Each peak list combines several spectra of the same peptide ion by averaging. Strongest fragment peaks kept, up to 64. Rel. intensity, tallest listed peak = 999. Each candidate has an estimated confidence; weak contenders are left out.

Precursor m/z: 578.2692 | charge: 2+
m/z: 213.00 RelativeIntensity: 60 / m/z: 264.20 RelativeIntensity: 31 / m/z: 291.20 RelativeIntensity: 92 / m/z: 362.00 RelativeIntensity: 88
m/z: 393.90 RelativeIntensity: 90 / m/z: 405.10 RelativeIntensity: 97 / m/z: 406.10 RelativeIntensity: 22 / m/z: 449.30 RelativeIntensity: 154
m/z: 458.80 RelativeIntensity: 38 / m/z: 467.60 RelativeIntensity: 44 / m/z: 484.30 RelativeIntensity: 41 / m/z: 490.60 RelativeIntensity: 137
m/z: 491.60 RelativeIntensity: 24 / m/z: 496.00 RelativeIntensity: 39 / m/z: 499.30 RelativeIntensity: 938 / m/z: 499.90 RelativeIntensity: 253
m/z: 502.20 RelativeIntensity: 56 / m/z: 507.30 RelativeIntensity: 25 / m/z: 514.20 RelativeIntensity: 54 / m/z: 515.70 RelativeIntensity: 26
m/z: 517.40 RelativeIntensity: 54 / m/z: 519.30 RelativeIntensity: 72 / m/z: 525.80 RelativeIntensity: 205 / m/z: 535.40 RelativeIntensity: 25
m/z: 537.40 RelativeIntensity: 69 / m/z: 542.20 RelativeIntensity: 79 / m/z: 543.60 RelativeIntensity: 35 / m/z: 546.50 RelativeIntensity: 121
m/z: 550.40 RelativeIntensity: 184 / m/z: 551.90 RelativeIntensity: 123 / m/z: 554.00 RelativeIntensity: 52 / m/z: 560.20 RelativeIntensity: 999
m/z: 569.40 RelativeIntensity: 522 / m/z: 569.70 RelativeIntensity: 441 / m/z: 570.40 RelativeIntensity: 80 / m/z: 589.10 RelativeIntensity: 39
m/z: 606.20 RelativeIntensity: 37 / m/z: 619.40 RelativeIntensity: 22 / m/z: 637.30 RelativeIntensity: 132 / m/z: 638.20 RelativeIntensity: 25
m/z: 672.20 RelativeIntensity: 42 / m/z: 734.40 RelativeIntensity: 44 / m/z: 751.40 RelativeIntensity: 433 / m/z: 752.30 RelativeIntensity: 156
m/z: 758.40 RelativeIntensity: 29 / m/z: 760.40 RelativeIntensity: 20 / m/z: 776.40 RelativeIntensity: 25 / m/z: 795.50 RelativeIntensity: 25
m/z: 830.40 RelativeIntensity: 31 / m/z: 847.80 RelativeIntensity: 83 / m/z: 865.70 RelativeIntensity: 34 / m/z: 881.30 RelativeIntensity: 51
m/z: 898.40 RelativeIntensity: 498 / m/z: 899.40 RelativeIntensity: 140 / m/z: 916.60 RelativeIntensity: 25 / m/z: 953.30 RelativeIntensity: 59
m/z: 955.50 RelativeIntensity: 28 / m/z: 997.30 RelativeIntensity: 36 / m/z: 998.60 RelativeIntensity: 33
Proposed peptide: SAVM[Oxidation]NSTSASGK
Est. probability: 99%
Calculated monoisotopic mass: 1154.5238 Da | Bond coverage: 7 of 11 | Protein match: Nucleoporin nup189 (nup189, Q9UTK4) | Residues: 731-742 | Species: Schizosaccharomyces pombe
Fragment matches:
y10²⁺: 499.30
parent-H2O²⁺: 569.40
y9: 898.40
y8: 751.40
y11-H2O²⁺: 525.80
y6: 550.40
y8 M+1: 752.30
y5: 449.30
y9 M+1: 899.40
y7: 637.30
b4: 405.10
y3: 291.20
b5: 519.30
b5-NH3: 502.20
y9-NH3: 881.30
y8-NH3: 734.40
b6: 606.20
y7 M+1: 638.20
b8-H2O: 776.40
b4 M+1: 406.10
y7-H2O: 619.40

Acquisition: Species of origin: Schizosaccharomyces pombe. Which fragmentation method? CID. Expect fragment mass errors of up to 0.5 m/z.